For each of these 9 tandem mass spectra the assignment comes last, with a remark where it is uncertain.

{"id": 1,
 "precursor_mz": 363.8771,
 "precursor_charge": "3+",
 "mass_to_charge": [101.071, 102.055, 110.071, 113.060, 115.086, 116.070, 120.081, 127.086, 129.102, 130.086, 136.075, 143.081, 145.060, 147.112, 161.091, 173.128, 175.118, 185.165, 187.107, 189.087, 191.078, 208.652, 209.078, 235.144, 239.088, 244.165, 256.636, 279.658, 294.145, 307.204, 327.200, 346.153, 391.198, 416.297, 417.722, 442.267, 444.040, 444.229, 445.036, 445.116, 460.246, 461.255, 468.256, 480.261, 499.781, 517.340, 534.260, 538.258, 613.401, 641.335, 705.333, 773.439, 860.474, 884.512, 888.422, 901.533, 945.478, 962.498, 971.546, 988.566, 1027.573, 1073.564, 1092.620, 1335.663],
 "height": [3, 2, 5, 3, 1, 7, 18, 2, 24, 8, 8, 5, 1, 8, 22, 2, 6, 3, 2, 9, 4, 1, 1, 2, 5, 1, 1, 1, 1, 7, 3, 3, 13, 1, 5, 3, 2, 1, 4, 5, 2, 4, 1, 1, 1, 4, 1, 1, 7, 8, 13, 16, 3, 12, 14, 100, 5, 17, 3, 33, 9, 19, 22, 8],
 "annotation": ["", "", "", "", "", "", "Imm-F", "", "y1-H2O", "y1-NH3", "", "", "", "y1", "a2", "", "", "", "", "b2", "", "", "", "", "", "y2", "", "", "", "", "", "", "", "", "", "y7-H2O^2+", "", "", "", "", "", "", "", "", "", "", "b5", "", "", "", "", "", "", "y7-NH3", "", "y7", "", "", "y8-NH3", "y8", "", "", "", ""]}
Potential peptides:
1. TSPTFRRPK [75%]

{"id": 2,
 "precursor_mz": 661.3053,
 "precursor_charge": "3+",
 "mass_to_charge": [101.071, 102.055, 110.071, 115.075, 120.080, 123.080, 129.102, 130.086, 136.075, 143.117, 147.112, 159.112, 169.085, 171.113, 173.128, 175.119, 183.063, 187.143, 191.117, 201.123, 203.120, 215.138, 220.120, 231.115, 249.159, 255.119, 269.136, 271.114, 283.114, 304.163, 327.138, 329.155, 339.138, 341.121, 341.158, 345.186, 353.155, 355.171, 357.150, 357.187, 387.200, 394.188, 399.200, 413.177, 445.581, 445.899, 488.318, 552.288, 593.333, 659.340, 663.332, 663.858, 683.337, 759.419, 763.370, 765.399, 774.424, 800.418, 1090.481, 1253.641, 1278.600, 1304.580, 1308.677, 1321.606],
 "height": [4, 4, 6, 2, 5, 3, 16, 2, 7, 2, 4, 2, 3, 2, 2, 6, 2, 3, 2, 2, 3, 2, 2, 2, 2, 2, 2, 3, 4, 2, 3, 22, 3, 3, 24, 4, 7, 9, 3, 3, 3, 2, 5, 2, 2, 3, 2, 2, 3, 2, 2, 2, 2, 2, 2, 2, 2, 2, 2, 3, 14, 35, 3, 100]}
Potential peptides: no confident match

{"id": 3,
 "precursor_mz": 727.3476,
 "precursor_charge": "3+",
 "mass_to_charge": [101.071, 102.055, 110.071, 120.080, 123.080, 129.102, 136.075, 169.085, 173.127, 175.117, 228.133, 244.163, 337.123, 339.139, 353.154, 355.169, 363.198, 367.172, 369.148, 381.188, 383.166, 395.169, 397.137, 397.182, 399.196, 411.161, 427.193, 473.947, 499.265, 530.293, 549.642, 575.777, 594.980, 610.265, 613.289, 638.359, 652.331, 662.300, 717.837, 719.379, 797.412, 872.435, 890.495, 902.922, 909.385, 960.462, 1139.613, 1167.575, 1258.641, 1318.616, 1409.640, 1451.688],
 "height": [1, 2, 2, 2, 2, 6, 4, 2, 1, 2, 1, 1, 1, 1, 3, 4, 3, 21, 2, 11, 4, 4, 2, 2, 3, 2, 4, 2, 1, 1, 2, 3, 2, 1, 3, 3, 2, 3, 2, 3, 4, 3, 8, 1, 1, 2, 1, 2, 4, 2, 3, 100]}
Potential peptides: not identified

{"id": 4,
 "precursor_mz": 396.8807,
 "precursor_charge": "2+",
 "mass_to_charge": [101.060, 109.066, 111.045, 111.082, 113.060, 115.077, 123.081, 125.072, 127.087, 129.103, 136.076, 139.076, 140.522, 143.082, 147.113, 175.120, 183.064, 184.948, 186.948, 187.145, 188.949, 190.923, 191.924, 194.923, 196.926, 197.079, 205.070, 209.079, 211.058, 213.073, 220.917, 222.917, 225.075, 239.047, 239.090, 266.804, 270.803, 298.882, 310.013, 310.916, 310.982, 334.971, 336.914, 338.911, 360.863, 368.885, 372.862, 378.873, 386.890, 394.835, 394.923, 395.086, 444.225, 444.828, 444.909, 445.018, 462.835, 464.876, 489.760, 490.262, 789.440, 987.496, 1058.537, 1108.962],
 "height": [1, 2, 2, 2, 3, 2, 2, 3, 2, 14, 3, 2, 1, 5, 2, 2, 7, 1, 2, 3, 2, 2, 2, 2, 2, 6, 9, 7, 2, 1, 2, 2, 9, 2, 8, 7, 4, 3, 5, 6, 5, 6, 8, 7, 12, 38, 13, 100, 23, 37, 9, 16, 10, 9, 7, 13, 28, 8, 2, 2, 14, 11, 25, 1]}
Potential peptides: unknown

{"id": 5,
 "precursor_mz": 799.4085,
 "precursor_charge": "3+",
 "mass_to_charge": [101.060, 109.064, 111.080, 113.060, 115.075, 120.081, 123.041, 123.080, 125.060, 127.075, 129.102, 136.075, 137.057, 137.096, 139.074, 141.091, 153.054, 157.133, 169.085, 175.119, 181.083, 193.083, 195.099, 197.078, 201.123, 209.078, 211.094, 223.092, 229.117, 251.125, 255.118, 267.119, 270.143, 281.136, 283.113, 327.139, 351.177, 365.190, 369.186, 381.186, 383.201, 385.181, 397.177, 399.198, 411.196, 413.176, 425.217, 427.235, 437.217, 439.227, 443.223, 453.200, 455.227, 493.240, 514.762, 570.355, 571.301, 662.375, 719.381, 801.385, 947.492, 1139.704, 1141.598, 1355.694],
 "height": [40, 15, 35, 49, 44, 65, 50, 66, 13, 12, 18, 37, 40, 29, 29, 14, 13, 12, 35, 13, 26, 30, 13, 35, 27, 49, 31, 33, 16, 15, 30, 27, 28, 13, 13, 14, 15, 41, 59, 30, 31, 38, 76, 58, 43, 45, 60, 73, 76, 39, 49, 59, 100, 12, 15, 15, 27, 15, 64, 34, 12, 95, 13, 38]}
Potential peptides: not identified

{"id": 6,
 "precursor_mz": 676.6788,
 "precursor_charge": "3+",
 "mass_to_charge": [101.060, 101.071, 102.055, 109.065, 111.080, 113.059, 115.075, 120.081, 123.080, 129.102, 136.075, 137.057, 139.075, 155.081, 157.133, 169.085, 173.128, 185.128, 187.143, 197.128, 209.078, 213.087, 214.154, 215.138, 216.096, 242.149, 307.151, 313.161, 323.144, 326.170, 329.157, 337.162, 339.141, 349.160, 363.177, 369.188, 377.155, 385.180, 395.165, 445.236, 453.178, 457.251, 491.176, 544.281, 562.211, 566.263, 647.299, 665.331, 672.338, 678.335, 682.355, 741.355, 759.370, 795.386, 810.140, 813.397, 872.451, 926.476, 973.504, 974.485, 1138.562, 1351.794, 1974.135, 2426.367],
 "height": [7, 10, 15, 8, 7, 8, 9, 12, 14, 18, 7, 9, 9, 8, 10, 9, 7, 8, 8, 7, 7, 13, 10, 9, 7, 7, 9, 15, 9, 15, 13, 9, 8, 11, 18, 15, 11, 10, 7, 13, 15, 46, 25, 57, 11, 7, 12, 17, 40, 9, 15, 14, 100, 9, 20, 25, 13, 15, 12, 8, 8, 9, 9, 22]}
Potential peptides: unknown

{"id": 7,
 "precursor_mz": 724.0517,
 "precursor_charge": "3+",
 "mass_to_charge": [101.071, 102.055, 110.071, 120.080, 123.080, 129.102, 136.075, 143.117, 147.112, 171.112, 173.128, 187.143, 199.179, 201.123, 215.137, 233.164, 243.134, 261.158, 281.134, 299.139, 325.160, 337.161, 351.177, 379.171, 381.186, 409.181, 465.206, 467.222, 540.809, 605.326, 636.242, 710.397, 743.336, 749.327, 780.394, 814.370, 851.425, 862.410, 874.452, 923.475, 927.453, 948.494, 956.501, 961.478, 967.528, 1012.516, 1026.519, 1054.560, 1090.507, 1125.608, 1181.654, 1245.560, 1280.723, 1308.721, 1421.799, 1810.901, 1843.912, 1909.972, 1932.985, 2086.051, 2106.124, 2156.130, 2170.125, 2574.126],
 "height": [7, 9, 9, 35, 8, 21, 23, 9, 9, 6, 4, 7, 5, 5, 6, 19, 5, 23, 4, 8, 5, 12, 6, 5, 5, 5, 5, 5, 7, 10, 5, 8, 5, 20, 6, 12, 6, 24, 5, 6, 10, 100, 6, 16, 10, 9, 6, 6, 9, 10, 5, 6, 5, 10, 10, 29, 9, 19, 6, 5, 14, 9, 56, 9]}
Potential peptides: not identified

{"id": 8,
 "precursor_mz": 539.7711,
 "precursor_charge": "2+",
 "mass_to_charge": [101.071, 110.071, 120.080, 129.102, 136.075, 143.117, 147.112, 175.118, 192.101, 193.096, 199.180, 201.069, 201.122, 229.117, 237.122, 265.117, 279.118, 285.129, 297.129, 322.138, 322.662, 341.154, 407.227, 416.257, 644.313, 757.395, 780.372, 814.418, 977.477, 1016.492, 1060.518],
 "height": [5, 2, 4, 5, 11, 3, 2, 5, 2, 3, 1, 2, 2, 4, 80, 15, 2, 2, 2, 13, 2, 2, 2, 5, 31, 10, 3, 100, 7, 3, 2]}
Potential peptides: unidentified

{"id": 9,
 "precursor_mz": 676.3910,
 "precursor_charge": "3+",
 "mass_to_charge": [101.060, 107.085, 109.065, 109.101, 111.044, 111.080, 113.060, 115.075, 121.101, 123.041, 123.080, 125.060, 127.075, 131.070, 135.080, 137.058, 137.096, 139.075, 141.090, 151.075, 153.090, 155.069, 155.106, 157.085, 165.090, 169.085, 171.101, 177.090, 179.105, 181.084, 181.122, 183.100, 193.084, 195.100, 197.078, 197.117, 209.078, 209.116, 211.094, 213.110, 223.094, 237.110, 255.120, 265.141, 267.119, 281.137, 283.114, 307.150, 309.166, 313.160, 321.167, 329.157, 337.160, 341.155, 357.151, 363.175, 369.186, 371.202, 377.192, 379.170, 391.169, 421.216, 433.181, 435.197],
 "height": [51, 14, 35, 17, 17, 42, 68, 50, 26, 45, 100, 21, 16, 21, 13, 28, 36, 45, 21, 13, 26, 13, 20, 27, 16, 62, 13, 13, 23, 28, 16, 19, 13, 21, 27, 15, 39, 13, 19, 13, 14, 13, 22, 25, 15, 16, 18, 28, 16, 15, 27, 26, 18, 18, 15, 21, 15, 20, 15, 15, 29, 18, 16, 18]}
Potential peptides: unknown

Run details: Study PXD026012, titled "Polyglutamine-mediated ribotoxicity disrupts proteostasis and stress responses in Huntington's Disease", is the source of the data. The study covers Homo sapiens and Mus musculus. The enzyme used for digestion was trypsin. Fragment peaks have been charge-reduced to 1+ wherever their charge could be determined.